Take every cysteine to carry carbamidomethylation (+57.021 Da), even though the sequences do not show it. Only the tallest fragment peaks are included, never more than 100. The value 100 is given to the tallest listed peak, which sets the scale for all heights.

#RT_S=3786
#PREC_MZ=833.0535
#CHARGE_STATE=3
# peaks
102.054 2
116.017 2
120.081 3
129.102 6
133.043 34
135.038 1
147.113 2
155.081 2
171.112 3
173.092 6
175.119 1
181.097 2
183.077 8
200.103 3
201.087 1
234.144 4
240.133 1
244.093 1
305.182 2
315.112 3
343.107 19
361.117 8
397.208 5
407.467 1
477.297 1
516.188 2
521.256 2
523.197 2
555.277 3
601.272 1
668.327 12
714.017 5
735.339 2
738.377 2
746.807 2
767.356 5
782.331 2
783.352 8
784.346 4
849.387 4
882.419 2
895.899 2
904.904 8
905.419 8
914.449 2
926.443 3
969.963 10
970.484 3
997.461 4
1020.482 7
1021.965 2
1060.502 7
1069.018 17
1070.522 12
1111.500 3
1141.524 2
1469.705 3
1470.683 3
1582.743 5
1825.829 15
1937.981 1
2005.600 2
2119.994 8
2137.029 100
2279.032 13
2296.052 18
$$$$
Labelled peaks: a(1) 102.054; immonium F 120.081; y(1)-H2O 129.102; immonium C(cam) 133.043; y(1) 147.113; a(2) 173.092; b(2)-H2O 183.077; b(2) 201.087; y(2) 234.144; int QD 244.093; y(3) 305.182; b(3)-H2O 343.107; b(3) 361.117; y(5) 521.256; int PTIQD 555.277; y(6) 668.327; y(13)++ 735.339; y(7) 783.352; y(15)++ 849.387; y(8) 882.419; y(16)-NH3++ 904.904; y(17)++ 969.963; y(9) 997.461; y(18)++ 1020.482; y(19)-NH3++ 1060.502; y(19)++ 1069.018; y(10) 1111.500; y(14) 1582.743; y(16) 1825.829; y(19)-NH3 2119.994; y(19) 2137.029; y(20)-H2O 2279.032
Matches:
  EACPTIQDLTEKNDVDFSEASK, probability 0.99
Mods: only the fixed ones
Formula: C104H165N27O42S
Cleavages seen: 17 of 21
Neutral mass: 2496.139 Da
Order not fixed by the main ion series: E1-A2, T10-K12, S18-E19

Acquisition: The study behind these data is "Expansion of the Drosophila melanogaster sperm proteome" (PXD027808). The sample is from Drosophila melanogaster. Conditions of this sample: strain: w1118; material: sperm from seminal vesicles; time: 7 days old; medium: cornmeal medium. Protease used: trypsin. Recorded on Q Exactive.